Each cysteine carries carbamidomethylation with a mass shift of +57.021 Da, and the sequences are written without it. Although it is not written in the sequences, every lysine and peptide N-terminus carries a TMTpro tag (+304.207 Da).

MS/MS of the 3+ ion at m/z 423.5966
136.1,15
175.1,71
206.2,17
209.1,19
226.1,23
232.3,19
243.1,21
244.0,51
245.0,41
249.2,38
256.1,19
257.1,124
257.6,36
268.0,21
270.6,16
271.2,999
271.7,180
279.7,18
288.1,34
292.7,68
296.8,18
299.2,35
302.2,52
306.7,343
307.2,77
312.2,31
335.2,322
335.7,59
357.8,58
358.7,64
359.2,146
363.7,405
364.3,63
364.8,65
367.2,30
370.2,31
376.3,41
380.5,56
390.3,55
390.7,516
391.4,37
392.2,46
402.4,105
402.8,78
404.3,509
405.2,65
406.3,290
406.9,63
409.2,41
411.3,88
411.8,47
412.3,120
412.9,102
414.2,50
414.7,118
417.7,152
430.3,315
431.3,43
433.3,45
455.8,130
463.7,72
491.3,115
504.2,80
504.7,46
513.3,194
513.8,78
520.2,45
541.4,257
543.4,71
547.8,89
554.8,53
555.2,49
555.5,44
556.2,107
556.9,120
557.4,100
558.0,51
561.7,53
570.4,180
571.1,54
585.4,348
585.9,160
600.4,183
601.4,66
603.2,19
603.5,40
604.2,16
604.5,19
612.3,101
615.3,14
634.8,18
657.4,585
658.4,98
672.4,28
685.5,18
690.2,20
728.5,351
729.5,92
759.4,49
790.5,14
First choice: VHAGGLAALR 99%
Modified residues: only the fixed ones
Formula: C50[13C]7H98N16[15N]2O14
Precursor error: -0.5 ppm
Bonds covered: 9 of 9
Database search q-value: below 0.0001
Ions assigned: {"175.1": "y1", "306.7": "b3(2+)", "335.2": "b4(2+)", "359.2": "y3", "363.7": "b5(2+)", "376.3": "a1", "404.3": "b1", "405.2": "b1 isotope", "411.3": "b6-H2O(2+)", "412.3": "y4-H2O", "417.7": "precursor-H2O(3+)", "430.3": "y4", "431.3": "y4 isotope", "433.3": "y9(2+)", "455.8": "b7(2+)", "491.3": "b8(2+)", "513.3": "a2", "541.4": "b2", "543.4": "y5", "547.8": "b9(2+)", "600.4": "y6", "601.4": "y6 isotope", "612.3": "b3", "657.4": "y7", "658.4": "y7 isotope", "728.5": "y8", "729.5": "y8 isotope"}

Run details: Sampled organism(s): Streptomyces formicae. The study examines how the formicamycin biosynthetic gene cluster in Streptomyces formicae is regulated by its pathway-specific regulators, including the redox-sensitive MarR-family repressor ForJ. Whole-cell proteomics compared wild type with a forJ deletion mutant grown on solid medium, using TMT16plex multiplexing with high-pH reversed-phase fractionation. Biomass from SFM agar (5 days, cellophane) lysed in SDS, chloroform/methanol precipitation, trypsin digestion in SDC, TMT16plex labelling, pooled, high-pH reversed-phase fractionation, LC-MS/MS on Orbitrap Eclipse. The sample: material: whole-cell biomass; medium: SFM agar; time: 5 days growth. Digested with trypsin. Instrument: Orbitrap Eclipse; fragmentation: CID. MS2 resolution: low (0.5 m/z tolerance).